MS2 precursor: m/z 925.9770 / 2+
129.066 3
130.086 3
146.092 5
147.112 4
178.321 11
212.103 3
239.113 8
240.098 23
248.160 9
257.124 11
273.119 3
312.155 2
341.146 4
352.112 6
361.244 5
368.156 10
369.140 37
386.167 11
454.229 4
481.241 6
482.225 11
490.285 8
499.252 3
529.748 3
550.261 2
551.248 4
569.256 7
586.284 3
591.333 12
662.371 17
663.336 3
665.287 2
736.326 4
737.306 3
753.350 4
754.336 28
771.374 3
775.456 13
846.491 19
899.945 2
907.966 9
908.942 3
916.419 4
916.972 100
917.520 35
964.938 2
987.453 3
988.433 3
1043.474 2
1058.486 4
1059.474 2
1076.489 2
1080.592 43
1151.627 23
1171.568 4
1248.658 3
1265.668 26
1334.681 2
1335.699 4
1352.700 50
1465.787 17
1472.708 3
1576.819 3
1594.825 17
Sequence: QQELSNAYAALATELTK - 0.99
Elemental formula: C80H131N21O29
Theoretical neutral mass: 1849.9422 Da
Precursor mass error: -1.5 ppm
Share of listed intensity explained: 88%
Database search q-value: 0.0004
Observed mass: 1849.939 Da
Stretches of unproven order: none
Peak annotations: 130.086: y1-17, 147.112: y1, 239.113: b2-18, 240.098: b2-17, 248.160: y2, 257.124: b2, 273.119: int SNA, 361.244: y3, 368.156: b3-18, 369.140: b3-17, 386.167: b3, 481.241: b4-18, 482.225: b4-17, 490.285: y4, 499.252: b4, 569.256: b5-17, 586.284: b5, 591.333: y5, 662.371: y6, 753.350: b7-18, 754.336: b7-17, 775.456: y7, 846.491: y8, 916.419: b8-18, 916.972: precursor-18(2+), 917.520: y9, 987.453: b9-18, 988.433: b9-17, 1058.486: b10-18, 1059.474: b10-17, 1076.489: b10, 1080.592: y10, 1151.627: y11, 1171.568: b11-18, 1248.658: y12-17, 1265.668: y12, 1334.681: y13-18, 1352.700: y13, 1465.787: y14, 1472.708: b14-18, 1576.819: y15-18, 1594.825: y15

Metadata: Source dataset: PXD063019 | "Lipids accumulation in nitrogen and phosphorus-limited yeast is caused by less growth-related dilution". Species in the dataset: Yarrowia lipolytica and Rhodotorula toruloides. Recorded for this sample: strain: IFO0880; material: cells; method: label-free data-dependent acquisition, Orbitrap Fusion Lumos. The enzyme used for digestion was trypsin. Fragmentation technique: HCD.